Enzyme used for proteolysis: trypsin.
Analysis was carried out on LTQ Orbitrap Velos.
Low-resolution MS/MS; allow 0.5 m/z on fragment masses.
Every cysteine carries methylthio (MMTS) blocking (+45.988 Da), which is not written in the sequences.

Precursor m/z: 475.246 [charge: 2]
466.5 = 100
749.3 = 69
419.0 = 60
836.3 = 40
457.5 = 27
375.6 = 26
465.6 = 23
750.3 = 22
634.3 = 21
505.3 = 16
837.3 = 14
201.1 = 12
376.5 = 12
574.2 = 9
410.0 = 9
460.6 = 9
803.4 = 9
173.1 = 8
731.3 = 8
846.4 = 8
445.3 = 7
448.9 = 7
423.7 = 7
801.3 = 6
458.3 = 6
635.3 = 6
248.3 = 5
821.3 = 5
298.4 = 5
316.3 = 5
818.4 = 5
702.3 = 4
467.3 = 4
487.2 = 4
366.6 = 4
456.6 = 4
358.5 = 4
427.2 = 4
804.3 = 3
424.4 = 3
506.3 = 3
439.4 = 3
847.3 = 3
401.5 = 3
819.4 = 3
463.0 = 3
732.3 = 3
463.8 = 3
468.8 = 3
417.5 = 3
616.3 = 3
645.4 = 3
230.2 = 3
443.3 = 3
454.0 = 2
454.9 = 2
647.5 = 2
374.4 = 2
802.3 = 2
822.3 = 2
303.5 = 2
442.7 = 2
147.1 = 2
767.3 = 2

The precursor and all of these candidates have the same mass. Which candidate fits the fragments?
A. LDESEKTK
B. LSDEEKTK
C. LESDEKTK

The answer is B, LSDEEKTK. Ion matches (b and y): 11 for A, 15 for B and 10 for C.

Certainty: almost certain
Fragment annotation: y_1 147.1, y_2 248.3, y_4 505.3, y_5 634.3, y_6 749.3, y_6²⁺ 375.6, y_7 836.3, y_7²⁺ 419.0, b_2 201.1, b_4 445.3, b_5 574.2, b_6 702.3, b_7 803.4, y_2-H2O 230.2, y_4-H2O 487.2, y_5-H2O 616.3, y_6-H2O 731.3, y_7-H2O 818.4, b_4-H2O 427.2, a_2 173.1, precursor-H2O²⁺ 466.5, y_4 iso1 506.3, y_5 iso1 635.3, y_6 iso1 750.3, b_7 iso1 804.3, y_7 iso1 837.3